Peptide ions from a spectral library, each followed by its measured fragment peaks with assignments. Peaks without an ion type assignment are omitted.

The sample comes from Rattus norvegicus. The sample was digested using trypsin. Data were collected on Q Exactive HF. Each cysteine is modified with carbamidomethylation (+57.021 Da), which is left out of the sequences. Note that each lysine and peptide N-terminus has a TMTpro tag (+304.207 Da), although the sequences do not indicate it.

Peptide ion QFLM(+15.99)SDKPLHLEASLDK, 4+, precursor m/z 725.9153
1) 110.071 100 immonium H
2) 120.081 15 immonium F
3) 251.150 10 internal LH
4) 305.215 29 intact tag
5) 433.274 23 b1+
6) 451.320 72 y1+
7) 552.346 10 a2+
8) 566.348 62 y2+
9) 580.342 35 b2+
10) 679.432 31 y3+
11) 693.427 35 b3+
12) 732.421 10 internal SDKP
13) 766.464 57 y4+
14) 837.501 57 y5+
15) 840.462 12 b4+
16) 948.534 12 y6-H2O+
17) 966.544 53 y6+
18) 978.521 25 b6-CH4SO+
19) 1042.518 16 b6+
20) 1079.629 29 y7+
21) 1216.687 20 y8+
22) 1410.826 74 b7-CH4SO+
23) 1474.824 87 b7+
24) 1571.889 12 b8+
25) 1620.963 57 b9-CH4SO+
26) 1656.966 16 a9+
27) 1684.962 56 b9+
28) 1758.022 45 b10-CH4SO+
29) 1794.025 35 a10+
30) 1822.020 60 b10+
31) 1871.106 13 b11-CH4SO+
32) 1907.109 10 a11+
33) 1935.104 16 b11+
34) 2000.148 34 b12-CH4SO+
35) 2064.146 40 b12+
36) 2071.185 16 b13-CH4SO+
37) 2135.184 13 b13+
38) 2204.207 13 b14-H2O+
Estimated confidence: high

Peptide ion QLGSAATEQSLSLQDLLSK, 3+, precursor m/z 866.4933
1) 305.215 36 intact tag
2) 433.273 14 b1+
3) 451.320 100 y1+
4) 538.352 95 y2+
5) 651.437 53 y3+
6) 690.412 20 b4+
7) 743.438 14 b5-H2O+
8) 761.448 47 b5+
9) 764.521 24 y4+
10) 832.488 67 b6+
11) 879.548 32 y5+
12) 915.522 29 b7-H2O+
13) 933.534 50 b7+
14) 1007.608 18 y6+
15) 1044.567 31 b8-H2O+
16) 1062.576 48 b8+
17) 1190.633 23 b9+
18) 1207.712 14 y8+
19) 1259.658 17 b10-H2O+
20) 1277.671 14 b10+
Estimated confidence: high

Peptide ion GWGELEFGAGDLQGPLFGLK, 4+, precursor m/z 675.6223
1) 120.081 57 immonium F
2) 155.081 5 internal GP
3) 183.149 6 internal PL-CO
4) 186.087 3 internal QG
5) 187.071 4 internal GE
6) 205.097 4 internal FG
7) 211.144 3 internal PL
8) 242.150 2 internal LQ
9) 243.134 6 internal EL
10) 244.093 3 internal AGD
11) 268.166 4 internal GPL
12) 301.114 5 internal GAGD
13) 305.214 3 intact tag
14) 362.236 4 b1+
15) 414.198 4 internal GDLQ
16) 451.320 46 y1+
17) 520.321 2 a2+
18) 548.315 10 b2+
19) 564.404 18 y2+
20) 605.337 13 b3+
21) 621.425 64 y3+
22) 706.385 8 a4+
23) 734.379 100 b4+
24) 768.494 33 y4+
25) 819.468 4 a5+
26) 847.463 40 b5+
27) 881.578 4 y5+
28) 948.511 5 a6+
29) 958.494 4 b6-H2O+
30) 976.506 64 b6+
31) 978.630 14 y6+
32) 1035.652 19 y7+
33) 1123.574 7 b7+
34) 1146.686 2 y8-NH3+
35) 1163.710 3 y8+
36) 1180.595 7 b8+
37) 1251.634 3 b9+
38) 1405.671 2 b11-H2O+
39) 1423.683 4 b11+
40) 1703.833 3 b14-H2O+
41) 1721.845 7 b14+
Estimated confidence: high

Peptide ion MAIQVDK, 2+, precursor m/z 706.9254
1) 305.215 16 intact tag
2) 408.260 7 a1+
3) 436.255 25 b1+
4) 451.320 33 y1+
5) 479.298 3 a2+
6) 507.292 29 b2+
7) 566.347 14 y2+
8) 592.382 5 a3+
9) 620.377 24 b3+
10) 665.416 14 y3+
11) 720.441 3 a4+
12) 748.435 31 b4+
13) 775.464 3 y4-H2O+
14) 776.447 6 y4-NH3+
15) 793.474 20 y4+
16) 819.513 2 a5+
17) 847.504 14 b5+
18) 906.559 11 y5+
19) 962.530 22 b6+
20) 977.596 13 y6+
21) 1412.845 100 p+
Estimated confidence: high

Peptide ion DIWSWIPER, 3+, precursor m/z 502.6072
1) 112.087 1 immonium R-NH3
2) 158.092 2 y1-NH3+
3) 159.092 100 immonium W
4) 175.119 27 y1+
5) 199.108 3 internal PE-CO
6) 201.110 4 y3++
7) 227.102 6 internal PE
8) 246.124 7 internal WS-CO
9) 274.119 10 internal WS
10) 287.135 3 y2-NH3+
11) 304.161 4 y2+
12) 305.214 2 intact tag
13) 383.203 3 y3-H2O+
14) 384.188 21 y3-NH3+
15) 401.214 69 y3+
16) 420.241 65 b1+
17) 497.271 2 y4-NH3+
18) 505.330 12 a2+
19) 514.298 30 y4+
20) 533.325 48 b2+
21) 683.352 1 y5-NH3+
22) 691.409 9 a3+
23) 700.377 30 y5+
24) 719.404 19 b3+
25) 769.399 3 y6-H2O+
26) 778.441 4 a4+
27) 787.414 61 y6+
28) 806.436 24 b4+
29) 964.520 4 a5+
30) 974.503 4 b5-H2O+
31) 992.516 2 b5+
Estimated confidence: high